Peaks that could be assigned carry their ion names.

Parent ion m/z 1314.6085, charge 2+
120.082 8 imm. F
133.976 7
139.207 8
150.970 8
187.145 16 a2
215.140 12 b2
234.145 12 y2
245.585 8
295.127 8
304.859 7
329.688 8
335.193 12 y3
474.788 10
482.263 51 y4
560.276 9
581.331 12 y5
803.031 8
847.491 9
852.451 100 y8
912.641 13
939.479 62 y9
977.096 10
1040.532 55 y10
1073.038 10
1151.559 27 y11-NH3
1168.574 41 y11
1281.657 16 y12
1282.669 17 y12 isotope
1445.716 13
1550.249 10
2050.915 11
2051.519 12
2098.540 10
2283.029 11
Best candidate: TIEDFESM(ox)NTYLQTSPSSVFTSK
Confidence in the match: 90%
PTMs: oxidation on M8; Calculated monoisotopic mass: 2627.1949 Da; Share of listed intensity explained: 70%; Protein: Arylamine N-acetyltransferase 1 (NAT1, P18440); Location: 198-220; Taxon: Homo sapiens; Order not fixed by the main ion series: T1-I2, E3-Y11, P16-S18, S22-K23

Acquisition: The specimen is from Homo sapiens. The protein sample was treated with trypsin for digestion. Fragmentation technique: HCD.